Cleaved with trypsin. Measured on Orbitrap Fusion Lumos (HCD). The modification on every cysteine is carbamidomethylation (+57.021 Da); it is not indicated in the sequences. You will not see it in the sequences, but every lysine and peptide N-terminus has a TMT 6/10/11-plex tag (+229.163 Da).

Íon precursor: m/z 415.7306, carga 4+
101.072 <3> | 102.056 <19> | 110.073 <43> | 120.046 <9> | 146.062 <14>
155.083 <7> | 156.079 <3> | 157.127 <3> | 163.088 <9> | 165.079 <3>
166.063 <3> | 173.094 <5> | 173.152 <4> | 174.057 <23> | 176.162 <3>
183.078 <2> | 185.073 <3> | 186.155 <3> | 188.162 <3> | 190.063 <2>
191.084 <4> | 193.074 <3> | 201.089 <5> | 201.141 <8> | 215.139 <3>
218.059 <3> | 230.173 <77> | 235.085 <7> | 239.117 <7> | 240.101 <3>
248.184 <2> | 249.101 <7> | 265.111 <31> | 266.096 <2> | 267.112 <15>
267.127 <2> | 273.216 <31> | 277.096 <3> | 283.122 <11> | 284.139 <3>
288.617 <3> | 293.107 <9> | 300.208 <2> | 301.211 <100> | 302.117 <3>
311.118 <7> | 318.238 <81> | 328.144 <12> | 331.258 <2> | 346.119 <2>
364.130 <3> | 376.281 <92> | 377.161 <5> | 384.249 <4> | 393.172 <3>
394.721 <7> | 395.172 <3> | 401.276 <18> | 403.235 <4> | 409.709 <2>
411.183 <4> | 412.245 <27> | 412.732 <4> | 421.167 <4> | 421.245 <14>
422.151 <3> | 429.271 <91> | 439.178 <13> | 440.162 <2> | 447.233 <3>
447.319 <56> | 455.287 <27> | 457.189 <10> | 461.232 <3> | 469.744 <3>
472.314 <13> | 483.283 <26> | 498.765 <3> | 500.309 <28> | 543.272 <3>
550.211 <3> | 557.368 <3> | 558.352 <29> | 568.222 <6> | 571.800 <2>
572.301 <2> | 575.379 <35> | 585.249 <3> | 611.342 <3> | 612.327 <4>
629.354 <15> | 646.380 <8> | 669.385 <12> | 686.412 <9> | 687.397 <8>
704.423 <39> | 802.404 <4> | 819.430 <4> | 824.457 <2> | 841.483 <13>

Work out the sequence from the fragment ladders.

In neutral form, the 4+ precursor at m/z 415.7306 has a mass of 1658.893 Da.

y ladder (C-terminus first), start = water + proton (19.018):
y1 376.281: +357.263 = K(+229.16)
y2 447.319: +71.038 = A
y3 575.379: +128.060 = Q
y4 704.423: +129.044 = E
y5 841.483: +137.060 = H
What remains between the final y ion and the whole peptide (MH+)? 818.42 = a gap, not read here

Reading the b ions from the N-terminus, with a proton (1.007) as the start:
b1 301.211: +300.204 = A with the terminal +229.16
b2 429.271: +128.060 = Q
b3 500.309: +71.038 = A
b4 629.354: +129.045 = E
b5 819.430: +190.076 = W(+3.99)

We match the spectrum to AQAEW[Trp->Kynurenin]HEQAK, calculated mass 1658.878 Da.

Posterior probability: 90%
Peak labels: 376.28 = y1; 447.32 = y2; 575.38 = y3; 704.42 = y4; 841.48 = y5; 421.25 = y5²⁺; 301.21 = b1; 429.27 = b2; 500.31 = b3; 629.35 = b4; 819.43 = b5; 543.27 = b7²⁺; 557.37 = y3-H2O; 558.35 = y3-NH3; 686.41 = y4-H2O; 687.40 = y4-NH3; 824.46 = y5-NH3; 412.73 = y5-NH3²⁺; 571.80 = y7-H2O²⁺; 412.25 = b2-NH3; 483.28 = b3-NH3; 611.34 = b4-H2O; 612.33 = b4-NH3; 802.40 = b5-NH3; 469.74 = b6-H2O²⁺; 273.22 = a1; 401.28 = a2; 472.31 = a3; 173.09 = int. AE-CO; 183.08 = int. AE-H2O; 201.09 = int. AE; 239.12 = int. HE-CO; 249.10 = int. HE-H2O; 267.11 = int. HE; 328.14 = int. W[Trp->Kynurenin]H; 377.16 = int. HEQ-H2O; 395.17 = int. HEQ; 439.18 = int. EW[Trp->Kynurenin]H-H2O; 457.19 = int. EW[Trp->Kynurenin]H; 585.25 = int. W[Trp->Kynurenin]HEQ; 101.07 = imm. Q; 102.06 = imm. E; 110.07 = imm. H; 230.17 = whole tag; 572.30 = y7-H2O²⁺ 13C